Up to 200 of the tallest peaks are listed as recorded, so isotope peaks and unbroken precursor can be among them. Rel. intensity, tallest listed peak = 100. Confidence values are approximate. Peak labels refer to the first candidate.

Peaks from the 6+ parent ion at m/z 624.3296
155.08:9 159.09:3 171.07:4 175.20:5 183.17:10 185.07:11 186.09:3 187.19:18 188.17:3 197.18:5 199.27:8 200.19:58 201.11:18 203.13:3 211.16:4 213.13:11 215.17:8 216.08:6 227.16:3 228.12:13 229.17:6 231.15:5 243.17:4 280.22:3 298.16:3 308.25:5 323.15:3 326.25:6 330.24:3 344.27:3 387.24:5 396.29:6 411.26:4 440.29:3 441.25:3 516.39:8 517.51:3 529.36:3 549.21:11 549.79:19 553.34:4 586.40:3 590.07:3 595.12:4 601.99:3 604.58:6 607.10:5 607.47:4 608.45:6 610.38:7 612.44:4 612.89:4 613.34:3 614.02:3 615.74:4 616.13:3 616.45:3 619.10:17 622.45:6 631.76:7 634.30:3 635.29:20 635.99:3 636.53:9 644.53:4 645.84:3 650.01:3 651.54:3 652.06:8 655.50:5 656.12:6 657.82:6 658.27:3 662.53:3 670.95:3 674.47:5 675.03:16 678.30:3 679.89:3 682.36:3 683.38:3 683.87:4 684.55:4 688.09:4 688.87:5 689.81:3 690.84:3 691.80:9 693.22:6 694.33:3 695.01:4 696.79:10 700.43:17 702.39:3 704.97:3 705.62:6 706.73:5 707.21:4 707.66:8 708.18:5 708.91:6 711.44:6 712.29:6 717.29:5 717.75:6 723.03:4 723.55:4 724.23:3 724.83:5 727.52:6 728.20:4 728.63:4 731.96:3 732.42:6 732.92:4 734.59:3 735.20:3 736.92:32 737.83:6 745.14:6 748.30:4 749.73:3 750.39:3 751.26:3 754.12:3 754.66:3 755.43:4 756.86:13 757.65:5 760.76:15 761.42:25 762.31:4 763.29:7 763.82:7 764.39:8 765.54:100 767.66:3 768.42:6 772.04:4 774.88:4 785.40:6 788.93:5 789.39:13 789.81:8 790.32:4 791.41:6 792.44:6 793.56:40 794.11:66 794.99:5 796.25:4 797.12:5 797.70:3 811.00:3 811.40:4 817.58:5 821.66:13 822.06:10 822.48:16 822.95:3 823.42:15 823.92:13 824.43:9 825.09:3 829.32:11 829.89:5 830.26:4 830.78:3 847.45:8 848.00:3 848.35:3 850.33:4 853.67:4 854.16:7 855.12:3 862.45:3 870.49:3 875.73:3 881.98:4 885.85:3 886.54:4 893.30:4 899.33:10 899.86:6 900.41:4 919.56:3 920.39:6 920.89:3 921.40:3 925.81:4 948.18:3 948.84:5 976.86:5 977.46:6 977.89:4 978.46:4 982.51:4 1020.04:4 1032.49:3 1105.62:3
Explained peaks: 200.19 a2, 228.12 b2, 899.33 b8 or y23^3+, 652.06 y17^3+, 1105.62 y9
Rank 1: NIETIINTFHQYSVKLGHPDTLNQGEFKELVR, secure, 99%
Mods: none; Precursor mass error: +0.5 ppm; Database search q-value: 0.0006; Protein: Protein S100-A9 (S100A9, P06702); Location: 11-42; Order not fixed by the main ion series: N1-I2, E3-K15, L16-N23, Q24-R32

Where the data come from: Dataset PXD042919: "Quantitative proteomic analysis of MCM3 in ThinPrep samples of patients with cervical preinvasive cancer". The biological material was derived from Homo sapiens. Experimental condition: material: cervical cytology cells (ThinPrep liquid-based sample); method: Orbitrap Fusion, DDA. For digestion, trypsin was used. Low-resolution MS/MS; allow 0.5 m/z on fragment masses.